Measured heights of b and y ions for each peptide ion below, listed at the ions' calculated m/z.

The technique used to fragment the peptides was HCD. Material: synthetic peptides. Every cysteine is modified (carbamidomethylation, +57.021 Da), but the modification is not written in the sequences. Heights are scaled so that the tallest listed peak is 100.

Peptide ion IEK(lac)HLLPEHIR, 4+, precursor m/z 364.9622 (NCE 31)
175.119 27 (y1)
213.135 42 (y3^2)
243.134 10 (b2)
288.203 40 (y2)
290.658 3 (b4^2)
326.182 100 (y5^2)
338.866 21 (y8^3)
382.724 25 (y6^2)
403.742 5 (b6^2)
405.572 58 (y9^3)
425.262 46 (y3)
428.243 7 (b10^3)
443.250 32 (b3)
448.586 30 (y10^3)
452.269 4 (b7^2)
507.796 33 (y8^2)
554.305 29 (y4)
580.309 27 (b4)
651.357 99 (y5)
693.393 18 (b5)
764.441 12 (y6)
806.477 2 (b6)
877.525 7 (y7)

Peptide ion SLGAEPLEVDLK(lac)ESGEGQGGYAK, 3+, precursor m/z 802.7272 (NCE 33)
147.113 29 (y1)
201.123 27 (b2)
218.150 22 (y2)
258.145 36 (b3)
312.161 14 (y6^2)
329.182 15 (b4)
381.213 8 (y3)
438.235 14 (y4)
458.225 18 (b5)
495.256 46 (y5)
555.277 13 (b6)
623.315 8 (y6)
641.799 4 (y12^2)
668.361 12 (b7)
680.336 58 (y7)
797.404 16 (b8)
809.379 20 (y8)
866.400 59 (y9)
896.472 12 (b9)
953.432 100 (y10)
1011.499 12 (b10)
1082.475 82 (y11)
1124.583 18 (b11)
1282.591 26 (y12)
1395.675 11 (y13)
1510.702 14 (y14)
1609.770 5 (y15)

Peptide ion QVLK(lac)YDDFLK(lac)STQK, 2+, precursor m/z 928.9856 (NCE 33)
147.113 47 (y1)
228.134 74 (b2)
275.171 13 (y2)
341.218 44 (b3)
376.219 26 (y3)
463.251 59 (y4)
541.334 6 (b4)
663.367 54 (y5)
776.451 22 (y6)
923.520 27 (y7)
1038.547 33 (y8)
1153.573 59 (y9)
1194.604 9 (b9)
1316.637 100 (y10)
1394.720 39 (b10)
1516.753 32 (y11)
1629.837 22 (y12)

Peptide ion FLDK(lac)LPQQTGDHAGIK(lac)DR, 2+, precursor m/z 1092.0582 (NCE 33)
175.119 28 (y1)
261.160 27 (b2)
290.146 11 (y2)
376.187 15 (b3)
490.262 20 (y3)
576.303 33 (b4)
660.367 23 (y5)
689.387 10 (b5)
731.405 20 (y6)
747.868 43 (y13^2)
868.464 62 (y7)
1040.512 16 (y9)
1141.560 26 (y10)
1269.618 17 (y11)
1494.729 100 (y13)

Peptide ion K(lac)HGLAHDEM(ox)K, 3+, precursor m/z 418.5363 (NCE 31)
147.113 34 (y1)
212.099 1 (y3^2)
290.166 2 (b5^2)
294.148 23 (y2)
338.142 35 (y5^2)
338.182 100 (b2)
358.696 15 (b6^2)
373.661 30 (y6^2)
395.204 10 (b3)
416.209 50 (b7^2)
423.191 10 (y3)
430.203 5 (y7^2)
458.713 49 (y8^2)
480.730 60 (b8^2)
508.288 20 (b4)
527.243 42 (y9^2)
538.218 50 (y4)
554.248 12 (b9^2)
579.325 67 (b5)
675.277 10 (y5)
716.384 5 (b6)
746.314 6 (y6)
831.411 2 (b7)
916.419 10 (y8)
960.453 1 (b8)